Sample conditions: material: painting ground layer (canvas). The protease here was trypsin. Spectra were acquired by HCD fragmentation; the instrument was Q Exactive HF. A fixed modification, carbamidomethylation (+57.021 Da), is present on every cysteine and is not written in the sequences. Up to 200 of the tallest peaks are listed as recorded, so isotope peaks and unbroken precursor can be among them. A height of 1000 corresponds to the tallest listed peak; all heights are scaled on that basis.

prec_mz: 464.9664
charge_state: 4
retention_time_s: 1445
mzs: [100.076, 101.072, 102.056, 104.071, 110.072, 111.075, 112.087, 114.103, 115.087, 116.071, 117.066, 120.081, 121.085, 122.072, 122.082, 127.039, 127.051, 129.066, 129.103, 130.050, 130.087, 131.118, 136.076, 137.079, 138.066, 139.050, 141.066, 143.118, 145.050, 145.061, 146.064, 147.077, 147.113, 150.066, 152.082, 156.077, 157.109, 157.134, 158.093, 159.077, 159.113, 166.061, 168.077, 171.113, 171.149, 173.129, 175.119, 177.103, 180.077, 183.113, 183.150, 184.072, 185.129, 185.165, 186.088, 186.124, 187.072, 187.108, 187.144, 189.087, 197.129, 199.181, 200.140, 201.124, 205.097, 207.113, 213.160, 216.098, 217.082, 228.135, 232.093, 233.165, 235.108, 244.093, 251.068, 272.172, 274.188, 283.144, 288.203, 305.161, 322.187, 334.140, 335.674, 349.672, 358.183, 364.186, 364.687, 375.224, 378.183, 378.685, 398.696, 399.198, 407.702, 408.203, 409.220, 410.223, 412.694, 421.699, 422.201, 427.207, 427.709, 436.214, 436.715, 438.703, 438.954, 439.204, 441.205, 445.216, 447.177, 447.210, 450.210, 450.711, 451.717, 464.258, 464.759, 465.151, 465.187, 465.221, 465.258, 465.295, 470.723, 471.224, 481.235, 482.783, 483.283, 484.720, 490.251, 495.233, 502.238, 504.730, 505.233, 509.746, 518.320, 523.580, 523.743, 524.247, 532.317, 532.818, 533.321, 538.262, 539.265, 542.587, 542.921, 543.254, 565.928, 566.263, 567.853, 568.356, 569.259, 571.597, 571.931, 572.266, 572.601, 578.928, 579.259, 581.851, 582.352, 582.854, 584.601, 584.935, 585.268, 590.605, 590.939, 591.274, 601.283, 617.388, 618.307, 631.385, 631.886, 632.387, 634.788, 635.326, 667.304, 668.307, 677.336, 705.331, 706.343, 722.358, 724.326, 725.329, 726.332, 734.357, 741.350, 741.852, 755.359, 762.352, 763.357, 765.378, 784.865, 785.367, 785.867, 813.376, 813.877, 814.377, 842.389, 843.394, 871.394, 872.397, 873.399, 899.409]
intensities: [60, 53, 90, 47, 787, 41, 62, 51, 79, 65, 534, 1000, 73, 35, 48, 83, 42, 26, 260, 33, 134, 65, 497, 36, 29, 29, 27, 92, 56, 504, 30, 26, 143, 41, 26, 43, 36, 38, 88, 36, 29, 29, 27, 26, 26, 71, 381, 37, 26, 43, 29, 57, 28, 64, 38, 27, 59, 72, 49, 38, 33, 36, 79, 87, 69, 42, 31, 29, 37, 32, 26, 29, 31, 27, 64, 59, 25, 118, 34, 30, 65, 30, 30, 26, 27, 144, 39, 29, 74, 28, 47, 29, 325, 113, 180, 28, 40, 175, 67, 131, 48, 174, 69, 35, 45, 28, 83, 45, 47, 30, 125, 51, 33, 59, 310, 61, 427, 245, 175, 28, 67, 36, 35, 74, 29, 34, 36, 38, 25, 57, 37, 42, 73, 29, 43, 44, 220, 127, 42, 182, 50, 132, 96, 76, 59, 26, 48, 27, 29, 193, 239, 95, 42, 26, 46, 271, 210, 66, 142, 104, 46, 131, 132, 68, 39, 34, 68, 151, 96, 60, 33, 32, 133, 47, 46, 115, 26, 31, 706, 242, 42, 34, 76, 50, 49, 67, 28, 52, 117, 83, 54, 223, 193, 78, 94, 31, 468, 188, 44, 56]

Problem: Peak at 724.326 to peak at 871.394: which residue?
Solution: It works out to 147.068, which fits phenylalanine (F) (residue mass 147.068).

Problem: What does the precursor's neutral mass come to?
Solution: From (m/z − 1.00728) × 4 we get 1855.836 Da.

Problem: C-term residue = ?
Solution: It is arginine (R).

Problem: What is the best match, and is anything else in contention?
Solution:
  SGSGSGRPYHFGEESFR: 99%

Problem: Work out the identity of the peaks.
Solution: immonium E at 102.056, immonium H at 110.072, immonium H isotope at 111.075, immonium R-NH3 at 112.087, a2 at 117.066, immonium F at 120.081, immonium F isotope at 121.085, b2-H2O at 127.051, immonium Y at 136.076, immonium Y isotope at 137.079, b2 at 145.061, b2 isotope at 146.064, y1-H2O at 157.109, y1-NH3 at 158.093, GE-CO internal at 159.077, y1 at 175.119, FG-CO internal at 177.103, GE internal at 187.072, ES-CO internal at 189.087, FG internal at 205.097, SF-CO internal at 207.113, ES internal at 217.082, b3 at 232.093, SF internal at 235.108, y2-NH3 at 305.161, y2 at 322.187, FGE internal at 334.140, GSGR internal at 358.183, y3 at 409.220, y3 isotope at 410.223, b10-H2O^2 at 484.720, y8^2 at 504.730, y8^2 isotope at 505.233, y13^3 at 523.580, y4 at 538.262, y4 isotope at 539.265, y14^3 at 542.587, y14^3 isotope at 542.921, y14^3 2nd isotope at 543.254, y15^3 at 571.597, y15^3 isotope at 571.931, y15^3 2nd isotope at 572.266, y15^3 3rd isotope at 572.601, y16^3 at 590.605, y16^3 isotope at 590.939, y16^3 2nd isotope at 591.274, y10^2 at 634.788, y5 at 667.304, y5 isotope at 668.307, y6 at 724.326, y6 isotope at 725.329, y6 2nd isotope at 726.332, y12^2 at 741.350, y12^2 isotope at 741.852, y13^2 at 784.865, y13^2 isotope at 785.367, y13^2 2nd isotope at 785.867, y14^2 at 813.376, y14^2 isotope at 813.877, y14^2 2nd isotope at 814.377, y7 at 871.394, y7 isotope at 872.397, y7 2nd isotope at 873.399

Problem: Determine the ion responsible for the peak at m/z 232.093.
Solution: The peak at m/z 232.093 is the ion b3, which here means the first 3 residues (SGS), charge 1+.

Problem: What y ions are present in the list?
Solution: y1, y2, y3, y4, y5, y6, y7, y8, y10, y12, y13, y14, y15 and y16.

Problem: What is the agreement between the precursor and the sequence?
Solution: The calculated m/z comes out at 464.9632, for an error of +6.8 ppm.

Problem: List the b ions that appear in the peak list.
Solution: b2 and b3.